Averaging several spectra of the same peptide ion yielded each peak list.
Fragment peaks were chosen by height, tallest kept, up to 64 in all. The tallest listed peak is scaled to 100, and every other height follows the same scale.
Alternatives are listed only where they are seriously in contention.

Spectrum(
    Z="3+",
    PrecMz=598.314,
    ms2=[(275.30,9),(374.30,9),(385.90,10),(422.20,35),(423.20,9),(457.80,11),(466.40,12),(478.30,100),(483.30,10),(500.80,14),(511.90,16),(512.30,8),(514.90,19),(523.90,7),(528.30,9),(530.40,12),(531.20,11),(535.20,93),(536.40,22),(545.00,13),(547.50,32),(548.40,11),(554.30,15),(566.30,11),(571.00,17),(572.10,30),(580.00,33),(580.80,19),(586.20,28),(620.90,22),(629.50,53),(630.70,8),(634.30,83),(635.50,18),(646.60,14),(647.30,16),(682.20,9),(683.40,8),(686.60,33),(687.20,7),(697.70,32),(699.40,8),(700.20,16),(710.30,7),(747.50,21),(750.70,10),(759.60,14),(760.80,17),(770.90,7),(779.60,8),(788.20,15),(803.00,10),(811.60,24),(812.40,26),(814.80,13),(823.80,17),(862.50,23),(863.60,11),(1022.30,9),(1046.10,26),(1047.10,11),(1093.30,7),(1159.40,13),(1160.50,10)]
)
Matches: {"AVTQTAQAC(cam)DLVIFGAK": 0.99}
Chemical formula: C78H129N21O25S | Monoisotopic mass: 1791.9189 Da | Cleavages seen: 12 of 16 | Protein's organism: Escherichia coli | Order not shown by the fragments: A1-Q4, F14-G15
Annotation:
535.20 y5
634.30 y6
629.50 b12^2+
422.20 y4
686.60 b13^2+
580.00 b11^2+
697.70 y13^2+
547.50 y10^2+
572.10 b6
862.50 y8
620.90 b12-H2O^2+
747.50 y7
823.80 b16^2+
700.20 b7
511.90 y9^2+
788.20 b15^2+
646.60 y12^2+
1159.40 b11
466.40 b9^2+
863.60 y8 iso1
1160.50 b11 iso1
682.20 b7-H2O
423.20 y4 iso1
1022.30 y9
374.30 y7^2+
523.90 b10^2+
1093.30 y10

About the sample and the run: Taxon: Escherichia coli. Fragmentation = CID. Low-resolution MS/MS; allow 0.5 m/z on fragment masses.